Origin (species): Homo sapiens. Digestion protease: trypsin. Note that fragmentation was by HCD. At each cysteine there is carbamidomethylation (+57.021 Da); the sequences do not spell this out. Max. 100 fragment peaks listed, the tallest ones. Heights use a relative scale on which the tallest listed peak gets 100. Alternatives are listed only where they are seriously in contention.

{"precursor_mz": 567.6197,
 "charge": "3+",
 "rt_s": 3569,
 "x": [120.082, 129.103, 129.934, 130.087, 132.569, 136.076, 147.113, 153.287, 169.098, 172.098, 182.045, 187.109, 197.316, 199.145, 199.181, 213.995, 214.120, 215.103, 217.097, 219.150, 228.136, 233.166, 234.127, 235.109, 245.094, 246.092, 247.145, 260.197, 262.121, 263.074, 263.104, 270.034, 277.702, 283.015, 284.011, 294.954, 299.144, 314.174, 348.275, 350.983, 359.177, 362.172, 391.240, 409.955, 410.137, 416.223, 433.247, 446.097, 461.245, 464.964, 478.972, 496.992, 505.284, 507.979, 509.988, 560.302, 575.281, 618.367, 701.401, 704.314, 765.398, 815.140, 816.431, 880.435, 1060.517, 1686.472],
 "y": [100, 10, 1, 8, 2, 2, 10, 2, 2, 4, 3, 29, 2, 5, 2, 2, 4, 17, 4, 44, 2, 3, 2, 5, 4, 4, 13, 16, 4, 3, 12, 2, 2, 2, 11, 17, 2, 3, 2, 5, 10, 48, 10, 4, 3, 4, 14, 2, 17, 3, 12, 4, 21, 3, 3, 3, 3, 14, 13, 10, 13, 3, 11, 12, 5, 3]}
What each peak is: [(120.082, "immonium F"), (129.103, "y1-H2O"), (130.087, "y1-NH3"), (147.113, "y1"), (187.109, "internal DV-CO"), (199.145, "internal VV"), (214.120, "internal VN"), (215.103, "internal DV"), (219.150, "a2"), (228.136, "internal IN"), (234.127, "internal NF-CO"), (235.109, "internal FD-CO"), (246.092, "internal NM"), (247.145, "b2"), (260.197, "y2"), (262.121, "internal NF"), (263.104, "internal FD"), (314.174, "internal DVV"), (359.177, "internal INM"), (362.172, "b3"), (391.240, "y3"), (410.137, "internal FDM[+15.9949]"), (433.247, "a4"), (461.245, "b4"), (505.284, "y4"), (618.367, "y5"), (701.401, "y6-CH4SO"), (765.398, "y6"), (816.431, "y7-CH4SO"), (880.435, "y7")]
Candidate: VFDVVNFDM[+15.9949]INMLK, probability 99%
Modified residues: oxidation on M9
Chemical formula: C77H121N17O22S2
Calculated mass: 1699.8314 Da
Explained intensity: 77%
Protein: Peptidylprolyl isomerase domain and WD repeat-containing protein 1 (PPWD1, Q96BP3)
Species: Homo sapiens
Stretches of unproven order: V1-F2, V5-F7